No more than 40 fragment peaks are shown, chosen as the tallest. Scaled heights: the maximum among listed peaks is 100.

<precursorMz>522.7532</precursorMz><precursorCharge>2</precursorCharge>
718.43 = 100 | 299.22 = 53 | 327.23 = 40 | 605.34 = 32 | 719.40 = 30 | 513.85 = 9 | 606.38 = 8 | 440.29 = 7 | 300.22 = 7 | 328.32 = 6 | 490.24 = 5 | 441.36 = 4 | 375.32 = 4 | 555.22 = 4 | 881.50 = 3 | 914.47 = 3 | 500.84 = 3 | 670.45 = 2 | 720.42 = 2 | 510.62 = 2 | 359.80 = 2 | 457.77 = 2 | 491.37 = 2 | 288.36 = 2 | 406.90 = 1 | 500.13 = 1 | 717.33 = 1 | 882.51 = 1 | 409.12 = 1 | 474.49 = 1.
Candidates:
* YYIDDSIR, probability 0.99
Mods: none
Precursor mass error: -0.5 ppm
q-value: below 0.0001
Explained peaks: 718.43 = y6 | 299.22 = a2 | 327.23 = b2 | 605.34 = y5 | 719.40 = y6 13C | 513.85 = parent-H2O(2+) | 606.38 = y5 13C | 440.29 = b3 | 490.24 = y4 | 375.32 = y3 | 555.22 = b4 | 881.50 = y7 | 670.45 = b5 | 491.37 = y4 13C | 882.51 = y7 13C

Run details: Species listed for the study: Bathymodiolus thermophilus and Bathymodiolus azoricus. The peptides come from proteins digested with trypsin. Low-resolution MS/MS; allow 0.5 m/z on fragment masses.